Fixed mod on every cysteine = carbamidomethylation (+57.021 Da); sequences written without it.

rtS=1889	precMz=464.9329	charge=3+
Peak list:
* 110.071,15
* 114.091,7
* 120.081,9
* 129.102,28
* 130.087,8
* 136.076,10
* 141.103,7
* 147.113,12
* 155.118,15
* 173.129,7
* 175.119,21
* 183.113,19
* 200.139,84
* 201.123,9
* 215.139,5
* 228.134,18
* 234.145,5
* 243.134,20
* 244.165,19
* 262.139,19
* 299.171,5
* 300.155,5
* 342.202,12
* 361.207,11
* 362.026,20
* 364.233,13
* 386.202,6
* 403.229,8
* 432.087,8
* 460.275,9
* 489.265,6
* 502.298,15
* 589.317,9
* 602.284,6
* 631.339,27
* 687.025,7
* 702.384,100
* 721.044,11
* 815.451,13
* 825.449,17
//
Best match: ILHLLGQEGPTSK
Match probability: 0.90
Modified residues: none
Elemental formula: C62H105N17O19
Calculated monoisotopic mass: 1391.7773 Da
Backbone bonds with an ion: 4 of 12
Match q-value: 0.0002
Protein: Coatomer subunit gamma (412083, A0A7M7GMC3)
Location: 476-488
Taxon: Apis mellifera
Observed mass: 1391.777 Da
Ions assigned:
| m/z | ion |
|---|---|
| 110.071 | imm. H |
| 129.102 | y1-H2O |
| 130.087 | y1-NH3 |
| 147.113 | y1 |
| 234.145 | y2 |
| 364.233 | b3 |
| 489.265 | y5 |
| 631.339 | y12-H2O 2+ |

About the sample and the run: The biological material was derived from Apis mellifera. Digest: trypsin. The instrument used was Q Exactive.